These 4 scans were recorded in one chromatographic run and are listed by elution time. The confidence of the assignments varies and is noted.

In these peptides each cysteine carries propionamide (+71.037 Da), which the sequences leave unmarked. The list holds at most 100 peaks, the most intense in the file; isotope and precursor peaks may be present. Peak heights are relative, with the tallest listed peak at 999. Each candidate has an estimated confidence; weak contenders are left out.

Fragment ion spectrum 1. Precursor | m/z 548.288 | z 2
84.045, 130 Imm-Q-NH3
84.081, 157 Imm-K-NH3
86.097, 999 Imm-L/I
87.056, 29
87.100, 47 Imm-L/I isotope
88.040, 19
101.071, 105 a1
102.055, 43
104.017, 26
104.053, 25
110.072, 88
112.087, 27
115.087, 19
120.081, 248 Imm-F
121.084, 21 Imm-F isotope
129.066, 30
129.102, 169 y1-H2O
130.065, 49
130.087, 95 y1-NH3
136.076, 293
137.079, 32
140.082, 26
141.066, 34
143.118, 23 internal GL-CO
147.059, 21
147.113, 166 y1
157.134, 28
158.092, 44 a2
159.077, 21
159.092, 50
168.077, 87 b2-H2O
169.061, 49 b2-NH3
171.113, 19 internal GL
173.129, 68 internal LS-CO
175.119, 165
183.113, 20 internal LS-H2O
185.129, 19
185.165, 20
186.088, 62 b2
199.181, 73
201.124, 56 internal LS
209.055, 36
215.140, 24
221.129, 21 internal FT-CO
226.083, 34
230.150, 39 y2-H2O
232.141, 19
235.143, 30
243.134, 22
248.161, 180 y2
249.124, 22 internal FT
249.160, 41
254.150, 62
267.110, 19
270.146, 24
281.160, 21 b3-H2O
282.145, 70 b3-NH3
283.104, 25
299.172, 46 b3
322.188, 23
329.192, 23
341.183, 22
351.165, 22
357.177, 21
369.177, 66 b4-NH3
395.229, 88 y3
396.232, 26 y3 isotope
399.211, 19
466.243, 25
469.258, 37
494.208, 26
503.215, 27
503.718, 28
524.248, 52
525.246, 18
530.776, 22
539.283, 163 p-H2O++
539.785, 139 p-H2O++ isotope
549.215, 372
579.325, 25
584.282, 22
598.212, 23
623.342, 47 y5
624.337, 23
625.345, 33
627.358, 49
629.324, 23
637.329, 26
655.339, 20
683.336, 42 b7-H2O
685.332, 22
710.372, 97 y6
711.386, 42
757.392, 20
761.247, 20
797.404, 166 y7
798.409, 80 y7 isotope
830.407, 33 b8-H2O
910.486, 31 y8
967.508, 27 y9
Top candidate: QGLSSS(fo)IFTK (prob. 0.85)
Monoisotopic mass: 1094.5608 Da
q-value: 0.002
Protein's organism: Homo sapiens
Precursor neutral mass: 1094.561 Da

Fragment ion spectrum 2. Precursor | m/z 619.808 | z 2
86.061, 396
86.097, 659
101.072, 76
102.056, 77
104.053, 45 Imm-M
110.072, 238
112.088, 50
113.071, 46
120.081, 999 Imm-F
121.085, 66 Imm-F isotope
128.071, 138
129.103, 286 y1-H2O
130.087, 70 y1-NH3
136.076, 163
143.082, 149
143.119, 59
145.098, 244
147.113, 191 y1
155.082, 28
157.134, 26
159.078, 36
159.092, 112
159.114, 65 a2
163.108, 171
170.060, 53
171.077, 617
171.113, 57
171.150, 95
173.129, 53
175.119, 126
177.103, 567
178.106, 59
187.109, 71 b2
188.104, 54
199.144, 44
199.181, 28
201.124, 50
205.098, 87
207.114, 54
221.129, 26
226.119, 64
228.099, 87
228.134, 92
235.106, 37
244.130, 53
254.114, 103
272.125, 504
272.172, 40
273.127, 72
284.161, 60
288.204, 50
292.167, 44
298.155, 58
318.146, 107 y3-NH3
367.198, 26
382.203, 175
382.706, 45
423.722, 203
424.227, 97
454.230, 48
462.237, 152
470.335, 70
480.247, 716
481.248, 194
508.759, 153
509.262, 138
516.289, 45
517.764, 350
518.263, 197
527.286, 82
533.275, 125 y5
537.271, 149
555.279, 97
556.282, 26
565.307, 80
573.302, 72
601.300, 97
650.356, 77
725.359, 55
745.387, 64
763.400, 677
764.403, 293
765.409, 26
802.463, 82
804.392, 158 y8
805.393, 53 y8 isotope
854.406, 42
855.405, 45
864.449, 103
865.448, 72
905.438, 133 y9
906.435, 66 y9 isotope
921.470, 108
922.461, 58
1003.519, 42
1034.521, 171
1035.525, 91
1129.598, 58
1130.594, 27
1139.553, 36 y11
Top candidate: VSFTGS(fo)VPTGMK (prob. 0.75)
Precursor neutral mass: 1237.601 Da

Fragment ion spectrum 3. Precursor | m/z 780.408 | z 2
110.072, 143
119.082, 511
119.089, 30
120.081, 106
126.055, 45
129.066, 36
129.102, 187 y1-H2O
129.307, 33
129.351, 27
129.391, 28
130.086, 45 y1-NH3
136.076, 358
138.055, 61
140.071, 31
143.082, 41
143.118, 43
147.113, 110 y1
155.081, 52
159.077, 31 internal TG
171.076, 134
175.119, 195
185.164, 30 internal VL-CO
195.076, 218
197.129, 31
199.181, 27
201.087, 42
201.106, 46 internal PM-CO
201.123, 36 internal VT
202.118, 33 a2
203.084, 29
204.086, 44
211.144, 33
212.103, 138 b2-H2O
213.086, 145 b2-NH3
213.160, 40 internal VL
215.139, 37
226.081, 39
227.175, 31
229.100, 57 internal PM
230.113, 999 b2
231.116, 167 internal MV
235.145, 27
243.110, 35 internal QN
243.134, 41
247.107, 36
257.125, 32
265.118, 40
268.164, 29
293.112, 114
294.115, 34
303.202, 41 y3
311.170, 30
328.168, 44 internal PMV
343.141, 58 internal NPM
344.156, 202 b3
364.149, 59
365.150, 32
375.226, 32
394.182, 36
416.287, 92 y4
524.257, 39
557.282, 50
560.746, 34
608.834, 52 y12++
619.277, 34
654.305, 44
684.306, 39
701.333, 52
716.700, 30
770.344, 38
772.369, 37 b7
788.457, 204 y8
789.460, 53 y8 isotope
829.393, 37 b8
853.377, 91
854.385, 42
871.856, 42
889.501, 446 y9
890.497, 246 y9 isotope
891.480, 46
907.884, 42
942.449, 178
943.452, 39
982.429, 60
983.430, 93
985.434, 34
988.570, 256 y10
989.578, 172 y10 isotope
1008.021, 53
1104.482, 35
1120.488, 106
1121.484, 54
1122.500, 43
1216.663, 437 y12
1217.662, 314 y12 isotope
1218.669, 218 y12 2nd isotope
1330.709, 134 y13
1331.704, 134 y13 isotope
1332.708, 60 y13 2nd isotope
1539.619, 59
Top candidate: TQNPMVTGTS(fo)VLGVK (prob. 0.60); TQNPMVTGT(fo)SVLGVK (prob. 0.25)
Protein's organism: Homo sapiens
Precursor neutral mass: 1558.801 Da

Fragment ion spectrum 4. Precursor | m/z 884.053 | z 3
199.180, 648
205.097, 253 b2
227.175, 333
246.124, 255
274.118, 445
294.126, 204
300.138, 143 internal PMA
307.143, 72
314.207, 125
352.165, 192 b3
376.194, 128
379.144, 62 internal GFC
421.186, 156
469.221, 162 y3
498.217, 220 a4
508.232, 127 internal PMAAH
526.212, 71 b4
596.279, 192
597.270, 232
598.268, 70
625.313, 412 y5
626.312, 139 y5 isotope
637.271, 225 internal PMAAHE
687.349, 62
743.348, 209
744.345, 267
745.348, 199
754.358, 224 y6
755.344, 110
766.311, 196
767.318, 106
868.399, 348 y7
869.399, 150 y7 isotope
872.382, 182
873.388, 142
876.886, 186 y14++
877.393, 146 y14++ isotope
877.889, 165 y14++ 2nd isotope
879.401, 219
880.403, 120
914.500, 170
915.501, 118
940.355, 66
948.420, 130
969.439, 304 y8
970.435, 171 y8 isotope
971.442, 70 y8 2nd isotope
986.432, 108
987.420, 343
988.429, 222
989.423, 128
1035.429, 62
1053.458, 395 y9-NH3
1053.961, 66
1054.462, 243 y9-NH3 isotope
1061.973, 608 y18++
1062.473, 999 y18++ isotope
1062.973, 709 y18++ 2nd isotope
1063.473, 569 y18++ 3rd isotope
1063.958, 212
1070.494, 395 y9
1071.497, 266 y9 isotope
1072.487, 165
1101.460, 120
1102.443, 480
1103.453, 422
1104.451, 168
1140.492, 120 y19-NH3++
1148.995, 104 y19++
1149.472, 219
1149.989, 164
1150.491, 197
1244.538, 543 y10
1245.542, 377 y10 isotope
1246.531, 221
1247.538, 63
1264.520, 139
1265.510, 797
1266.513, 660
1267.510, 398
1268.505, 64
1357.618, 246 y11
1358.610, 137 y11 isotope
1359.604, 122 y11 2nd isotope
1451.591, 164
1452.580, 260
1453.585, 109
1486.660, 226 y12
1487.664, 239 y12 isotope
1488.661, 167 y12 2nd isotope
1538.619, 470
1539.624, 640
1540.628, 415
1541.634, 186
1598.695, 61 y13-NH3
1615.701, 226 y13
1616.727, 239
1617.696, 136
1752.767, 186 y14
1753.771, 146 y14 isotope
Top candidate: FGFCPMAAHEEICTTNEGVMYR as its M+2 isotope (prob. 0.99)
Monoisotopic mass: 2647.1328 Da
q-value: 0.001
Protein's organism: Homo sapiens
Precursor neutral mass: 2649.137 Da (M+2 peak)

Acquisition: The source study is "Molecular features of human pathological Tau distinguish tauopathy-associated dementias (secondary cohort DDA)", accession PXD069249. In terms of species, the sample is from Homo sapiens. Pathological Tau was isolated from post-mortem brain tissue of people with different tauopathies to find disease-specific molecular features. This subset compares progressive supranuclear palsy, corticobasal degeneration and Pick's disease in one brain region (Brodmann area 39). Recorded for this sample: material: brain tissue, Brodmann area 39; extract: sarkosyl-insoluble fraction; clinical group: progressive supranuclear palsy. The enzyme used for digestion was trypsin. For these measurements the instrument was Q Exactive HF and fragmentation was done by HCD.